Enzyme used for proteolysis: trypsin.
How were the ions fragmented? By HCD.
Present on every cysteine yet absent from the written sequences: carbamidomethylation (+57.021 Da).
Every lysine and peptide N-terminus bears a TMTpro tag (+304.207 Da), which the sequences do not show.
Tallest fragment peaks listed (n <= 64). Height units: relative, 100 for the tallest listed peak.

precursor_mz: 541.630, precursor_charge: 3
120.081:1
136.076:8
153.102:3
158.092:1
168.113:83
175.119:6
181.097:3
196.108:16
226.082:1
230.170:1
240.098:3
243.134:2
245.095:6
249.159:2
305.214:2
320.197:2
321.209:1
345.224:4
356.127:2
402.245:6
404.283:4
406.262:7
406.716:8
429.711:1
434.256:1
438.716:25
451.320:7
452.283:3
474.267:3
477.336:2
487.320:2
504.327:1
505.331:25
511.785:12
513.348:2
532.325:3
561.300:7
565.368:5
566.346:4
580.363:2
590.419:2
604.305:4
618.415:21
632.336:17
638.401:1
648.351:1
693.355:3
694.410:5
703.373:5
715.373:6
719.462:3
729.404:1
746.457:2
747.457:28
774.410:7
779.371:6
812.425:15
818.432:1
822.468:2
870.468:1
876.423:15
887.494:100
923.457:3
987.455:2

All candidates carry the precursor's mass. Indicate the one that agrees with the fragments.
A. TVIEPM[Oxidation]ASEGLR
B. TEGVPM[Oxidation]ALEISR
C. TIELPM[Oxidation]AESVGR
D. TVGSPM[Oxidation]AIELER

Answer: A, TVIEPM[Oxidation]ASEGLR.

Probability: 0.99
Ion assignments:
* 175.119 = y1
* 345.224 = y3
* 474.267 = y4
* 561.300 = y5
* 632.336 = y6
* 779.371 = y7
* 876.423 = y8
* 438.716 = y8++
* 406.262 = b1
* 505.331 = b2
* 618.415 = b3
* 747.457 = b4
* 158.092 = y1-NH3
* 715.373 = y7-CH4SO
* 812.425 = y8-CH4SO
* 406.716 = y8-CH4SO++
* 429.711 = y8-H2O++
* 987.455 = y9-H2O
* 487.320 = b2-H2O
* 477.336 = a2
* 590.419 = a3
* 719.462 = a4
* 305.214 = tag ion